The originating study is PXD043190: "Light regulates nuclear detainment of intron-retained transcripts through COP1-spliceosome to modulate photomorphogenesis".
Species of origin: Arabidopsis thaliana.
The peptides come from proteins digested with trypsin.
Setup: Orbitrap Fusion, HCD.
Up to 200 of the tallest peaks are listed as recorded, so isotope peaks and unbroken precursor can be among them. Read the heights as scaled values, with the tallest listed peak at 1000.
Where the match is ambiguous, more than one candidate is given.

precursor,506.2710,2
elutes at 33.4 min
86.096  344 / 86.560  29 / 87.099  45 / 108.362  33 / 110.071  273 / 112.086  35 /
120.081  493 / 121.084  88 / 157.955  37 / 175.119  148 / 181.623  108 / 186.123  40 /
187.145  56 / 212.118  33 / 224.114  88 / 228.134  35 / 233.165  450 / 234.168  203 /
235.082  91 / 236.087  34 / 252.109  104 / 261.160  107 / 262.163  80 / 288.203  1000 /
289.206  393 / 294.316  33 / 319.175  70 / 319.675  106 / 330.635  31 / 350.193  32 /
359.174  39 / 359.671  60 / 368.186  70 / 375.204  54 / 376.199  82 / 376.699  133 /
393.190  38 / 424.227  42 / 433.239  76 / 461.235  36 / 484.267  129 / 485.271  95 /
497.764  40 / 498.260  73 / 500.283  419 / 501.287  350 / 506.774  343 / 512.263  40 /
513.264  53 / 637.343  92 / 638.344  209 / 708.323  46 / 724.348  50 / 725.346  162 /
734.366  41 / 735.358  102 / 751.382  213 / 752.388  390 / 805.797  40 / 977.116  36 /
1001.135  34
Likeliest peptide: FINHPDLR [95%]
Modifications: none
Mass error: -2.3 ppm
Bonds covered: 5 of 7
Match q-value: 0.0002
Observed mass: 1010.527 Da
Stretches of unproven order: F1-I2, P5-D6
Annotated peaks:
ion	m/z
y1	175.119
y2	288.203
y4	500.283
y5	637.343
y5^2+	319.175
y6	751.382
y6^2+	376.199
b2	261.160
b3	375.204
b4	512.263
b6	724.348
y6-NH3	734.366
y7-NH3^2+	424.227
a2	233.165
a4	484.267
precursor-NH3^2+	497.764
int(NH-CO)	224.114
int(IN)	228.134
int(NH)	252.109
imm. L/I	86.096
imm. H	110.071
imm. R-NH3	112.086
imm. F	120.081
imm. L/I isotope	87.099
imm. F isotope	121.084
y2 isotope	289.206